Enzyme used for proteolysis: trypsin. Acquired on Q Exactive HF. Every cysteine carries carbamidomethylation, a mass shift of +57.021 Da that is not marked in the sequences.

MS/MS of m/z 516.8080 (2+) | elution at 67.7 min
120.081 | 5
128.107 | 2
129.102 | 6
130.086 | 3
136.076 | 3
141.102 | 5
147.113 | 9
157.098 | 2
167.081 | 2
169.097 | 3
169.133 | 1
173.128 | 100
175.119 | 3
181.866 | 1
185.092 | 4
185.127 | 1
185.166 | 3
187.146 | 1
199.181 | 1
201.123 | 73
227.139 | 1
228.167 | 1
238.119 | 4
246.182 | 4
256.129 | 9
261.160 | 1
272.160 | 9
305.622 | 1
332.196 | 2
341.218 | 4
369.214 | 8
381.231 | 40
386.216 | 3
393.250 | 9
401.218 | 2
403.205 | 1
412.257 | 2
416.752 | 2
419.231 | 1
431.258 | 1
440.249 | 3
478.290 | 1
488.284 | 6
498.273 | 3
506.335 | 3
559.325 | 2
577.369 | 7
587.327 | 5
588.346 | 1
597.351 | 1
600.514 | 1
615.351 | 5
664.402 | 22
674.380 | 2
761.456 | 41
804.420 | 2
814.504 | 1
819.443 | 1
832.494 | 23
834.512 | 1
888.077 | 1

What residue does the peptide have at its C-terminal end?
It is lysine (K).

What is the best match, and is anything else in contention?
SLAPSALFVK [99%]

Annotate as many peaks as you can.
147.113 -> y1, 246.182 -> y2, 393.250 -> y3, 506.335 -> y4, 577.369 -> y5, 664.402 -> y6, 761.456 -> y7, 381.231 -> y7^2, 832.494 -> y8, 416.752 -> y8^2, 201.123 -> b2, 272.160 -> b3, 369.214 -> b4, 129.102 -> y1-H2O, 130.086 -> y1-NH3, 173.128 -> a2, 341.218 -> a4, 141.102 -> int. AP-CO, 157.098 -> int. PS-CO, 167.081 -> int. PS-H2O, 169.097 -> int. AP, 185.092 -> int. PS, 185.127 -> int. LA, 238.119 -> int. APS-H2O, 256.129 -> int. APS, 261.160 -> int. LF, 332.196 -> int. ALF, 419.231 -> int. SALF, 615.351 -> int. PSALFV, 120.081 -> immonium F

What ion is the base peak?
m/z 173.128 = a2; the first 2 residues (SL), charge 1+, minus CO.